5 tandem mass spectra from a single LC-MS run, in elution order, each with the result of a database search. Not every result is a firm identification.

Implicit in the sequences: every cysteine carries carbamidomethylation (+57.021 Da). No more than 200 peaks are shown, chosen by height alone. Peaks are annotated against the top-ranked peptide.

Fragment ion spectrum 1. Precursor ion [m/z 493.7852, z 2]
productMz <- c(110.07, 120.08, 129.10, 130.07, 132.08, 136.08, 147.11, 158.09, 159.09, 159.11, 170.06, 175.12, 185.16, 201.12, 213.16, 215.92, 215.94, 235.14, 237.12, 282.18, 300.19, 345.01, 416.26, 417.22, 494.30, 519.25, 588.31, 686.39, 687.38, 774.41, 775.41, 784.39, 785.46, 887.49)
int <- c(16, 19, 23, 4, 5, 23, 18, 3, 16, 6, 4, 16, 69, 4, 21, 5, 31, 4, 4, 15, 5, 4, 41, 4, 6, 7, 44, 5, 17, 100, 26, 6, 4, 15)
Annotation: 175.12 [y1 +R] | 416.26 [y4 +GIA] | 588.31 [y6 +GD] | 687.38 [y7 +V] | 774.41 [y8 +S] | 887.49 [y9 +I] | 213.16 [b2 +VI] | 300.19 [b3 +S] | 158.09 [y1-NH3] | 282.18 [b3-H2O] | 185.16 [a2] | 201.12 [int. IS] | 775.41 [y8 isotope]
Peptide matches:
  VISVGDGIAR (75%)
  VLSVGDGIAR (25%)

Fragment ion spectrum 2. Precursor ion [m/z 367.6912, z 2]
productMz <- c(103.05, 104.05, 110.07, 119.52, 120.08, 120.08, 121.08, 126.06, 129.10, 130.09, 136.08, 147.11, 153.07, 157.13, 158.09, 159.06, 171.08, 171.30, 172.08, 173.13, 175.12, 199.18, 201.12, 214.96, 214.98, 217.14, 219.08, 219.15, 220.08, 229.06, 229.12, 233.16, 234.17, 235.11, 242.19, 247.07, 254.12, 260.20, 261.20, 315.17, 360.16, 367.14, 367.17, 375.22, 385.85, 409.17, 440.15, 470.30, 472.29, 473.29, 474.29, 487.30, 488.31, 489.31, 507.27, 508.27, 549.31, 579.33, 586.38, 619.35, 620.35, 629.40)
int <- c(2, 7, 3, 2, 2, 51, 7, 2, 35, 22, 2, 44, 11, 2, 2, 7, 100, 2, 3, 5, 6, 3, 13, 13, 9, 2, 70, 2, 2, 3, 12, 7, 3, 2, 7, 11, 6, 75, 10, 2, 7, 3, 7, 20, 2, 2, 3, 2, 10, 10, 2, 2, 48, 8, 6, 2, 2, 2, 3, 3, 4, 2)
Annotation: none made
Peptide matches: unassigned

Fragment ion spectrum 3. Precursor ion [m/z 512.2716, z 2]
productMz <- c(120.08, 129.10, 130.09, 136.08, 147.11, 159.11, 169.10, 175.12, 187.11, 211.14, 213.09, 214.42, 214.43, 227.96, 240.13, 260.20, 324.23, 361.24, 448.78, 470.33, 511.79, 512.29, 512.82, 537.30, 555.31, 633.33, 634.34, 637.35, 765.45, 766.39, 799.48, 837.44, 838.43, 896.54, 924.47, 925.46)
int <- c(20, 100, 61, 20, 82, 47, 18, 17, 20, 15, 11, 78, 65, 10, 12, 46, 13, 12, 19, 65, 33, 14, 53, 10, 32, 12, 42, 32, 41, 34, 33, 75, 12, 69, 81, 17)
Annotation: 147.11 [y1 +K] | 260.20 [y2 +L] | 361.24 [y3 +T] | 637.35 [y5 +EF] | 766.39 [y6 +E] | 837.44 [y7 +A] | 924.47 [y8 +S] | 187.11 [b2 +VS] | 129.10 [y1-H2O] | 130.09 [y1-NH3] | 169.10 [b2-H2O] | 240.13 [b3-H2O] | 159.11 [a2] | 120.08 [Imm-F] | 925.46 [y8 isotope]
Peptide matches:
  VSAEEFTLK (98%)
Modifications: none
Probably mixed in: KPDLTPLLK/2 at m/z 512.82, with 470.33 [y4] | 555.31 [b5] | 765.45 [b7] | 896.54 [y8]

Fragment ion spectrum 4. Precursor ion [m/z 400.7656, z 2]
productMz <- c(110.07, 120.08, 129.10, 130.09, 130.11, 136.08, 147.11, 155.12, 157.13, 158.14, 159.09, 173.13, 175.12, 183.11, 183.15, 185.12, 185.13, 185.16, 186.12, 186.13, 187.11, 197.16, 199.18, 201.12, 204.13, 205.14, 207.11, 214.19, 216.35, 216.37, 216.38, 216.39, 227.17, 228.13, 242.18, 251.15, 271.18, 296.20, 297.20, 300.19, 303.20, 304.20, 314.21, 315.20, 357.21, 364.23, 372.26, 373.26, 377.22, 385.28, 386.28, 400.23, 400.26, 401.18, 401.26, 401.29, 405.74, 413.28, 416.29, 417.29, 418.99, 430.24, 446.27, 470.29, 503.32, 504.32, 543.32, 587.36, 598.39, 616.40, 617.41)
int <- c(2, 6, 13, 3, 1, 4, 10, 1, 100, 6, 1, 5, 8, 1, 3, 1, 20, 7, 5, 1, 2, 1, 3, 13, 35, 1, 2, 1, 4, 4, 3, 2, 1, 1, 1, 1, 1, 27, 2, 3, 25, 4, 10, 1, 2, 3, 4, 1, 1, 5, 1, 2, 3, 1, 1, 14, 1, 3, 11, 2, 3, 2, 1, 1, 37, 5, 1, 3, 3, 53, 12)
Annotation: 147.11 [y1 +K] | 204.13 [y2 +G] | 303.20 [y3 +V] | 416.29 [y4 +L] | 503.32 [y5 +S] | 616.40 [y6 +I] | 185.13 [b2 +AI] | 129.10 [y1-H2O] | 130.09 [y1-NH3] | 186.12 [y2-H2O] | 187.11 [y2-NH3] | 598.39 [y6-H2O] | 300.19 [y6-NH3 2+] | 157.13 [a2] | 173.13 [int. IS-CO] | 183.11 [int. IS-H2O] | 199.18 [int. II-CO] | 201.12 [int. IS] | 227.17 [int. II] | 296.20 [int. IIS-H2O] | 314.21 [int. IIS] | 357.21 [int. SLVG] | 413.28 [int. ISLV] | 130.11 [y1-H2O isotope] | 158.14 [a2 isotope] | 186.13 [b2 isotope] | 205.14 [y2 isotope] | 297.20 [int. IIS-H2O isotope] | 304.20 [y3 isotope] | 417.29 [y4 isotope] | 504.32 [y5 isotope] | 617.41 [y6 isotope]
Peptide matches:
  AIISLVGK (95%)
Modifications: none

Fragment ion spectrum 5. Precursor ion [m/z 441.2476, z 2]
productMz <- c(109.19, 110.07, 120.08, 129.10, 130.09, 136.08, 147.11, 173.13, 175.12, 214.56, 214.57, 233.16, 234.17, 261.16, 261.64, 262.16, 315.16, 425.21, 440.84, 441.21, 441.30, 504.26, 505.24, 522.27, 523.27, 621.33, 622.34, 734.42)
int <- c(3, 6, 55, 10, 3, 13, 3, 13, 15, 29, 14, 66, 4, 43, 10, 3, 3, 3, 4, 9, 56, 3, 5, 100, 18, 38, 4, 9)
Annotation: none made
Peptide matches: no peptide assigned

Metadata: Recorded for this sample: organism: microbial mat metagenome (Epsilon- and Gammaproteobacteria); material: filamentous microbial biofilm; setting: shallow-water marine gas vent, about 3 m depth; extract: total protein, Laemmli buffer and urea, in-gel trypsin digest; method: label-free nanoLC-MS/MS, C18, Q Exactive HF, data-dependent acquisition. Protease: trypsin.